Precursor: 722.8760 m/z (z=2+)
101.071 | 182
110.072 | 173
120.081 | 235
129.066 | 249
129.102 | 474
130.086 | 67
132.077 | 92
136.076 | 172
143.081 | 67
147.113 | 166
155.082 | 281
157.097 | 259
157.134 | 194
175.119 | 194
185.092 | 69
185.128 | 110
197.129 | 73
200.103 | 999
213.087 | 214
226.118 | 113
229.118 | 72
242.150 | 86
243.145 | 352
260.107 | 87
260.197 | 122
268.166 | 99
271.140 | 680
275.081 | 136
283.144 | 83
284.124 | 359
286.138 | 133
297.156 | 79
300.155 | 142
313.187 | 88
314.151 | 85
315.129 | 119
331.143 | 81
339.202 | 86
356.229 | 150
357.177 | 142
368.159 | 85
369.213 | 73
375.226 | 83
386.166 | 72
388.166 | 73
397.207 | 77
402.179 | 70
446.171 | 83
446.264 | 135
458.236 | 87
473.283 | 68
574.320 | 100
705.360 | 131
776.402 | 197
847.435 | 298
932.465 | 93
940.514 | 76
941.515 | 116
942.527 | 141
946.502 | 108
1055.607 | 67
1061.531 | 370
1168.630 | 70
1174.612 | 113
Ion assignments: 101.07 -> a2; 129.07 -> b2; 129.10 -> y1-18; 130.09 -> y1-17; 147.11 -> y1; 200.10 -> b3; 242.15 -> int VAA; 243.15 -> a4; 260.20 -> y2; 271.14 -> b4; 286.14 -> int DVA; 300.16 -> int AID; 313.19 -> int GAAI; 315.13 -> int QAD; 331.14 -> int AMQ; 357.18 -> int DVAA; 375.23 -> y3; 402.18 -> int AAMQ; 446.17 -> int MQAD; 446.26 -> y4; 574.32 -> y5; 705.36 -> y6; 776.40 -> y7; 847.44 -> y8; 946.50 -> y9; 1061.53 -> y10; 1174.61 -> y11
Putative peptide: AGAAIDVAAMQADLK [firm]
Mods: none; Precursor mass error: -1.2 ppm; Matched intensity: 56%; Bonds covered: 13 of 14

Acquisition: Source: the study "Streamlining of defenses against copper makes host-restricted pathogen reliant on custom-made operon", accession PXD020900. organism=Bordetella bronchiseptica. Conditions of this sample: material: cells; medium: Stainer-Scholte medium. Proteins were proteolysed with trypsin. Note that the instrument was Q Exactive.